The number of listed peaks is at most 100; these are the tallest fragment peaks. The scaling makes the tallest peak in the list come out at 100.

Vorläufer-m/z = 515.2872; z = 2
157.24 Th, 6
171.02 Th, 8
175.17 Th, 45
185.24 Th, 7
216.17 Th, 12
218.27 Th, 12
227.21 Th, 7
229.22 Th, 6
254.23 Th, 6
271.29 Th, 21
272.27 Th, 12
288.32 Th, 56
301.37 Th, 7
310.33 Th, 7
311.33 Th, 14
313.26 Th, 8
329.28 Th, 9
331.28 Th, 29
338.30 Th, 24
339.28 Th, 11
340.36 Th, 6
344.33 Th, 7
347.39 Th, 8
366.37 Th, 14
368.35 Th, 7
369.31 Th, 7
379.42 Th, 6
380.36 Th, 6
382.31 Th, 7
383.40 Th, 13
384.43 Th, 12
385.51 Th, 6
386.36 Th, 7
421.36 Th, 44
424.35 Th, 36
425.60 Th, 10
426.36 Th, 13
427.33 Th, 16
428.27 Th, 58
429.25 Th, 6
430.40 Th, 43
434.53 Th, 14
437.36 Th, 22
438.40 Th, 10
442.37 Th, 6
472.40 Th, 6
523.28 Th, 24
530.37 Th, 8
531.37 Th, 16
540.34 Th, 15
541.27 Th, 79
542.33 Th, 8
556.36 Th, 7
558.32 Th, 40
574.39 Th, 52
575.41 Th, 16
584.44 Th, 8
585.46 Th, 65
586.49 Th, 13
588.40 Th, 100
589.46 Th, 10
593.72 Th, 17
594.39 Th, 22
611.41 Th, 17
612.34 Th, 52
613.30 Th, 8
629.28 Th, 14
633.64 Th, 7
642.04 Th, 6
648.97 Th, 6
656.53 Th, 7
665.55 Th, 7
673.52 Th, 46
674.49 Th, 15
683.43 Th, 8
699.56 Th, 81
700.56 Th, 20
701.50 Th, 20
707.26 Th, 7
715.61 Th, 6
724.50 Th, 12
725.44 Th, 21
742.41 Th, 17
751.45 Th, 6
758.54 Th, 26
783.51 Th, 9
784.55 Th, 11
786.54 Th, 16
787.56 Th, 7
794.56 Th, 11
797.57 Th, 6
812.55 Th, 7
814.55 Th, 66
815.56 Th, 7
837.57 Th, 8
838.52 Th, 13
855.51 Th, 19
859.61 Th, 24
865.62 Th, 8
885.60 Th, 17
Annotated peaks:
y6 699.56
b6-NH3 541.27
y7 814.55
y5 585.46
y2 288.32
b7-NH3 612.34
y1 175.17
b6 558.32
b4 331.28
b8-NH3 725.44
y6 13C 700.56
b9 855.51
b8 742.41
y8 885.60
b7-H2O 611.41
b6-H2O 540.34
b7 629.28
b9-NH3 838.52
y5 13C 586.49
b3 216.17
b8-H2O 724.50
b6-NH3 13C 542.33
b4-H2O 313.26
b7-NH3 13C 613.30
b9-H2O 837.57
y7 13C 815.56
y7-NH3 797.57
y4 472.40
y1-H2O 157.24
Possible sequences:
#1 SGADNLALLR: 0.99
Mods: none; Formula: C43H76N14O15; Monoisotopic mass: 1028.5615 Da; Mass error: -1.6 ppm; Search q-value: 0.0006; Organism: Bdellovibrio bacteriovorus; Observed mass: 1028.560 Da

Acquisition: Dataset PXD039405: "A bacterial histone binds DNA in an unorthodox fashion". The sample: organism: Bdellovibrio bacteriovorus; material: cells; extract: sucrose gradient top fraction (soluble cytosolic proteins); method: LTQ Orbitrap Velos, CID, 120 min stepped gradient. Proteins were cut into peptides with trypsin. Method used for fragmentation: CID. The fragment scans are low resolution (about ±0.5 m/z).